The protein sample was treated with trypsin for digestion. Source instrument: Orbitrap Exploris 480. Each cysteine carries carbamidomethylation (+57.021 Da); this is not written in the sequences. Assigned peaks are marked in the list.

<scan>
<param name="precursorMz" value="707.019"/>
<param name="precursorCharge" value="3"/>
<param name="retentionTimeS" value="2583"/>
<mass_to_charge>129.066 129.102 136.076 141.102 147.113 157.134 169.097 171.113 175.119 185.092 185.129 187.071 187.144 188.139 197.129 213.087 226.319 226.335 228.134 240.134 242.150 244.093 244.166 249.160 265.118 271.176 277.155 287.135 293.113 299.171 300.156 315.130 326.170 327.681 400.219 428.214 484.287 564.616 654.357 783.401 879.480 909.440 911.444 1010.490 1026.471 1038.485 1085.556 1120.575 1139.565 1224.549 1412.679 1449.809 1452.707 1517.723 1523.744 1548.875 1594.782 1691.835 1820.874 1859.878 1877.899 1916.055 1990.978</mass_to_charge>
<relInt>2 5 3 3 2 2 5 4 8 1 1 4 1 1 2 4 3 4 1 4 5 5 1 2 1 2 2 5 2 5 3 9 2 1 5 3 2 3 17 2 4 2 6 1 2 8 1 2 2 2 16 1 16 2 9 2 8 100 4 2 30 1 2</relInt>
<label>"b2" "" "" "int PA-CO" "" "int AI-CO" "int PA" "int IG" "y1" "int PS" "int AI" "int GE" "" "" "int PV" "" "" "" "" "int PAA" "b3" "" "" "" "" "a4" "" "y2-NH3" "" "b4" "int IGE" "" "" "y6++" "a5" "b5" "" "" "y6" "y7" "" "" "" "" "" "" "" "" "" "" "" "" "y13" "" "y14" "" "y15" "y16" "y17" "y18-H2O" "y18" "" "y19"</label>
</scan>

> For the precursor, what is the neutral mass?
2118.035 Da, from (m/z − 1.00728) × 3.

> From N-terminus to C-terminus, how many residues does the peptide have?
The peptide has 21 residues.

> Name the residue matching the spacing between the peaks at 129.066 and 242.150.
The step is 113.084; leucine or isoleucine (L/I) has residue mass 113.084 and matches it.

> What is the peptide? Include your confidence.
GAIGEPAAPSAREEEPPVGER
Certainty: 0.99

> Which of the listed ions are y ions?
y1, y6, y7, y13, y14, y15, y16, y17, y18 and y19.

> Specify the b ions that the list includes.
b2, b3, b4 and b5.

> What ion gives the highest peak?
The ion y16 accounts for m/z 1691.835: the last 16 residues (PAAPSAREEEPPVGER), charge 1+.

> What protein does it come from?
Centriole, cilia and spindle-associated protein (Ccsap, A0ABK0LGN9), residues 165 to 185.